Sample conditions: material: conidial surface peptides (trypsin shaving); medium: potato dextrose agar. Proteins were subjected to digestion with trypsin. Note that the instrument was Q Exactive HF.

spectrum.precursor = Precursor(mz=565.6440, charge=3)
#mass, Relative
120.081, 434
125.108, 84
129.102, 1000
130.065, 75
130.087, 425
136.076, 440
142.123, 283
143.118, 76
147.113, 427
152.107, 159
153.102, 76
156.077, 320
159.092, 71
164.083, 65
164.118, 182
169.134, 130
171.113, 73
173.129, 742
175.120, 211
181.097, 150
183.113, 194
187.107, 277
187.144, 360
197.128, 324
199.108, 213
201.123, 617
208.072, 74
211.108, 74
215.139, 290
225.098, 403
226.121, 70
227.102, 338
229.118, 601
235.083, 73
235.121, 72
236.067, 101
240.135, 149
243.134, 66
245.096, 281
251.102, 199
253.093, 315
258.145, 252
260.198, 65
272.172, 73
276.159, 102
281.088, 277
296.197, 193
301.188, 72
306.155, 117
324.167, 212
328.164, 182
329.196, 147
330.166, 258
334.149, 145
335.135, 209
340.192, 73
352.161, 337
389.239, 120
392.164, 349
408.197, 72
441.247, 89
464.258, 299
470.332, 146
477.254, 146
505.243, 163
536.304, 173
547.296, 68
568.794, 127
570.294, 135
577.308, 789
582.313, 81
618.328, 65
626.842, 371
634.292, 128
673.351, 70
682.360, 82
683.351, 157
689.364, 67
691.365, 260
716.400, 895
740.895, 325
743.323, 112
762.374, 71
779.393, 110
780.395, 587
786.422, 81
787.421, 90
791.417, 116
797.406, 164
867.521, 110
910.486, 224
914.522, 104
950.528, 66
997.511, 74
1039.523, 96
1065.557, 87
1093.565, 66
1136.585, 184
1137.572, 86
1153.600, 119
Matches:
1) LTVEVPELNTNRGPR | confident
Mods: none | Precursor mass error: -0.6 ppm | Explained intensity: 25% | Backbone bonds with an ion: 9 of 14 | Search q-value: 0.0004 | Precursor neutral mass: 1693.910 Da | Order taken from the database: P6-E7, L8-R12
Peak assignments: 175.120 = y1+, 187.144 = a2+, 197.128 = b2-H2O+, 215.139 = b2+, 272.172 = y2+, 296.197 = b3-H2O+, 329.196 = y3+, 330.166 = int TVE, 464.258 = y8++, 568.794 = y10-NH3++, 577.308 = y10++, 582.313 = y5-NH3+, 618.328 = y11-NH3++, 626.842 = y11++, 682.360 = y12-H2O++, 683.351 = y6-NH3+, 691.365 = y12++, 740.895 = y13++, 791.417 = y14++, 797.406 = y7-NH3+, 910.486 = y8-NH3+, 1039.523 = y9-NH3+, 1136.585 = y10-NH3+, 1153.600 = y10+